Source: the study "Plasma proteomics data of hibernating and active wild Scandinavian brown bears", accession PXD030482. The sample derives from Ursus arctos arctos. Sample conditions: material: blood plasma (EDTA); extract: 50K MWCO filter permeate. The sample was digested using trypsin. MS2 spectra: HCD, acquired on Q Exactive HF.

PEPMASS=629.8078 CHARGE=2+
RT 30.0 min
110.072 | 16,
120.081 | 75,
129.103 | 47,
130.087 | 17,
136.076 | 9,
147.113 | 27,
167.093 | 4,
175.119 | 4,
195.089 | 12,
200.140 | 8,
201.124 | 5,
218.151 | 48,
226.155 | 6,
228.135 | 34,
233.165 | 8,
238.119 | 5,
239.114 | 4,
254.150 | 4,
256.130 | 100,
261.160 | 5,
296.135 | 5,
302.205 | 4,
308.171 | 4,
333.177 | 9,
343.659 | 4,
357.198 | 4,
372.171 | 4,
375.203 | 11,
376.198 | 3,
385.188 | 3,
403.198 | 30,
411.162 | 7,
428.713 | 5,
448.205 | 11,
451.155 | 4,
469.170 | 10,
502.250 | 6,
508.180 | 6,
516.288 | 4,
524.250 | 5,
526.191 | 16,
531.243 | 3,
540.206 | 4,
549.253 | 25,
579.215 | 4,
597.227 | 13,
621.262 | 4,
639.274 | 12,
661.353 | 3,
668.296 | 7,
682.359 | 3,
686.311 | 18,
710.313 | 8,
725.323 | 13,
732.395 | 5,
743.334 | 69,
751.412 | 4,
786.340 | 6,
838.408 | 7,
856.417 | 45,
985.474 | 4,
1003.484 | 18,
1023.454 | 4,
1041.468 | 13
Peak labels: 256.130 (b2); 120.081 (immonium F); 743.334 (y7); 218.151 (y2); 129.103 (y1-18); 856.417 (y8); 228.135 (a2); 403.198 (b3); 147.113 (y1); 549.253 (y5); 1003.484 (y9); 686.311 (y6); 130.087 (y1-17); 110.072 (immonium H); 1041.468 (b9); 725.323 (y7-18); 195.089 (internal-GH); 448.205 (y4); 375.203 (a3); 469.170 (internal-HTDD); 333.177 (y3); 200.140 (y2-18); 233.165 (internal-LF-28); 668.296 (y6-18); 411.162 (internal-GHTD); 838.408 (y8-18); 502.250 (y9^2+); 201.124 (y2-17); 296.135 (internal-GHT); 428.713 (y8^2+); 238.119 (b2-18); 261.160 (internal-LF); 167.093 (internal-GH-28); 372.171 (y7^2+); 1023.454 (b9-18); 516.288 (b4); 985.474 (y9-18); 308.171 (internal-LGH); 343.659 (y6^2+); 239.114 (internal-HT); 531.243 (y5-18); 385.188 (b3-18)
Assignment: (fo)-NLFLGHTDDAK
Probability: 0.90
PTMs: formylation on the N-terminus
Elemental formula: C55H83N15O19
Share of listed intensity explained: 85%
Bonds covered: 9 of 10
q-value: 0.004
Precursor neutral mass: 1257.601 Da
Residues whose order the peaks leave open: N1-L2